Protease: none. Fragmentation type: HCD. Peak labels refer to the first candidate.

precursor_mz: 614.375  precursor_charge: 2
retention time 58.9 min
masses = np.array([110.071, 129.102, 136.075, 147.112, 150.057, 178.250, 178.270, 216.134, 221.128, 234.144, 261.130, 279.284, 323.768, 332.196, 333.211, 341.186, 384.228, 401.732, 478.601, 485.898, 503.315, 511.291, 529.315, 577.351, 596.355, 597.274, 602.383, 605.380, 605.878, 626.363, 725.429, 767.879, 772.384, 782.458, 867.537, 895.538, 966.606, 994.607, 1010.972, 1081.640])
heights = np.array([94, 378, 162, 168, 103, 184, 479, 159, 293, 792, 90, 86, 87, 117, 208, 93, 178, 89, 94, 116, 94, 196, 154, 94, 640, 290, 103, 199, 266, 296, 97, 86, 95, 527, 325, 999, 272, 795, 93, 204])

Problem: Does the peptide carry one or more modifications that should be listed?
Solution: None.

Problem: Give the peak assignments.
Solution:
| m/z | ion |
|---|---|
| 147.112 | y_1 +K |
| 234.144 | y_2 +S |
| 333.211 | y_3 +V |
| 503.315 | y_5 +GL |
| 602.383 | y_6 +V |
| 626.363 | b_5 |
| 725.429 | b_6 +V |
| 782.458 | b_7 +G |
| 895.538 | b_8 +L |
| 994.607 | b_9 +V |
| 1081.640 | b_10 +S |
| 129.102 | y_1-H2O |
| 216.134 | y_2-H2O |
| 867.537 | a_8 |
| 966.606 | a_9 |
| 605.380 | precursor-H2O^2 |
| 605.878 | precursor-H2O^2 13C |

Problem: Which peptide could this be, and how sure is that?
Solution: RLLQDVGLVSK
Match confidence: firm, 99%

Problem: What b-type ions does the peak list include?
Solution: b5, b6, b7, b8, b9 and b10.

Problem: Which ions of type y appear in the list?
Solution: y1, y2, y3, y5 and y6.

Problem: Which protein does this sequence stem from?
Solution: Phospholipid-transporting ATPase ABCA7 (ABCA7, Q8IZY2), residues 922 to 932.

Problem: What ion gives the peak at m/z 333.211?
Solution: The identity of the m/z 333.211 peak is y_3: the last 3 residues (VSK), charge 1+.